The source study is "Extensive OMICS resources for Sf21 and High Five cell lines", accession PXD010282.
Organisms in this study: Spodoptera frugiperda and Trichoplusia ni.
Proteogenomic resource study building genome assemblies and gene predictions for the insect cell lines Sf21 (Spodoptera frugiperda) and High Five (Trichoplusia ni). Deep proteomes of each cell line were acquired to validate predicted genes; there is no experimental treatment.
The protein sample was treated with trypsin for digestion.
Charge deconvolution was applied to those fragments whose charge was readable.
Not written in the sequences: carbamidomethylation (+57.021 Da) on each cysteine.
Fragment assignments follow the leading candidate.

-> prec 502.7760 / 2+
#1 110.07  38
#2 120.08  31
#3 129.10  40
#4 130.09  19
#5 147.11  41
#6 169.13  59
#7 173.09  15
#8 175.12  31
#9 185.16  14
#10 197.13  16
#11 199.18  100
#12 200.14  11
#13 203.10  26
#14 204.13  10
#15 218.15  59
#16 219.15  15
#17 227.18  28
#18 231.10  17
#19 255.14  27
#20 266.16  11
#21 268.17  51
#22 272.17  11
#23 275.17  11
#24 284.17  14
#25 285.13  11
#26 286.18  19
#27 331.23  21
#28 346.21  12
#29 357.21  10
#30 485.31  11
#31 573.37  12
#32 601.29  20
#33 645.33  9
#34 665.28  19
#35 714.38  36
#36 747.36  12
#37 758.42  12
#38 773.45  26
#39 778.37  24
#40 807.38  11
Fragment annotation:
  199.18 a2
  147.11 y1
  129.10 y1-H2O
  714.38 y8-CH4SO
  227.18 b2
  778.37 y8
  601.29 y7-CH4SO
  130.09 y1-NH3
  665.28 y7
  346.21 y4
  275.17 y3
  204.13 y2
Proposed peptides:
1. LILGM[Oxidation]DAAGK 99%
Modified residues: oxidation on M5 | Elemental formula: C43H77N11O14S | Theoretical neutral mass: 1003.5372 Da | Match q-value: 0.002 | Cleavage: one end was not made by the enzyme | Residues whose order the peaks leave open: G4-D6